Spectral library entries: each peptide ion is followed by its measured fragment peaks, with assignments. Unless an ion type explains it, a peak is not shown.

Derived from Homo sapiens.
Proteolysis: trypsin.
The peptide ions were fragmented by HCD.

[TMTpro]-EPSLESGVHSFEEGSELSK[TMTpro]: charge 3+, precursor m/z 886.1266
(1417.721 13%) y10 isotope
(1416.714 10%) y10
(1330.683 9%) y9 isotope
(1329.687 7%) y9
(1183.619 10%) y8 isotope
(1182.611 8%) y8
(1103.588 45%) b8
(1075.593 11%) a8
(1053.580 12%) y7
(1004.521 33%) b7
(986.509 6%) b7-H2O
(947.498 5%) b6
(924.533 22%) y6
(880.455 5%) precursor-NH3^3+
(867.513 9%) y5
(860.468 13%) b5
(802.397 7%) b12^2+
(780.482 8%) y4
(777.894 9%) y11^2+ isotope
(777.392 7%) y11^2+
(731.424 13%) b4
(664.844 16%) b10^2+ isotope
(664.342 16%) b10^2+
(655.838 10%) b10-H2O^2+ isotope
(655.339 10%) b10-H2O^2+
(651.436 19%) y3
(620.827 22%) b9^2+
(618.338 12%) b3
(538.352 34%) y2
(501.208 5%) internal-HSFE
(451.321 28%) y1
(434.258 55%) b1
(406.264 8%) a1
(305.214 13%) tag ion
(225.098 11%) internal-HS
(120.081 6%) imm F
(110.071 100%) imm H
ID confidence: very strong

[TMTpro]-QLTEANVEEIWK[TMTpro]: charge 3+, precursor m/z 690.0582
(1318.685 5%) b9
(1189.635 6%) b8
(1060.594 12%) b7
(1008.574 8%) y5
(961.529 67%) b6
(933.532 7%) a6
(879.527 10%) y4
(847.486 44%) b5
(776.449 54%) b4
(758.437 5%) b4-H2O
(750.486 17%) y3
(748.454 4%) a4
(647.406 32%) b3
(637.401 100%) y2
(629.396 11%) b3-H2O
(546.359 34%) b2
(451.322 98%) y1
(433.275 28%) b1
(358.161 4%) internal-VEE
(310.691 9%) y2-NH3^2+
(305.216 23%) tag ion
(259.092 14%) internal-EE
(241.082 8%) internal-EE-H2O
(231.097 9%) internal-TE
(229.118 12%) internal-VE
(215.139 6%) internal-LT
(214.118 6%) internal-NV
(213.087 6%) internal-TE-H2O
(201.123 5%) internal-VE-CO
(197.128 7%) internal-LT-H2O
(186.123 7%) internal-NV-CO
(186.087 13%) internal-AN
(159.092 25%) imm W
(158.092 5%) internal-AN-CO
ID confidence: very strong

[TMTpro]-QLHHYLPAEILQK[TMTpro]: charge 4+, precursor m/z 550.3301
(1096.623 17%) b6
(983.538 14%) b5
(955.547 3%) a5
(820.475 14%) b4
(792.480 3%) a4
(697.382 46%) b9^2+
(692.463 14%) y3
(683.420 48%) b3
(655.422 10%) a3
(632.859 24%) b8^2+
(597.342 9%) b7^2+
(579.379 52%) y2
(562.352 35%) y2-NH3
(561.370 9%) y2-H2O
(546.358 13%) b2
(539.809 3%) b6-H2O^2+
(492.273 89%) b5^2+
(451.321 100%) y1
(433.273 8%) b1
(414.214 4%) internal-HYL
(410.742 61%) b4^2+
(342.213 5%) b3^2+
(305.215 16%) tag ion
(301.130 5%) internal-HY
(298.140 27%) internal-PAE
(281.678 9%) y2-NH3^2+
(273.134 3%) internal-HY-CO
(242.150 5%) internal-LQ
(226.164 6%) y1^2+
(201.087 4%) internal-AE
(183.077 5%) internal-AE-H2O
(169.097 13%) internal-PA
(141.102 5%) internal-PA-CO
(136.076 4%) imm Y
(110.071 50%) imm H
ID confidence: very strong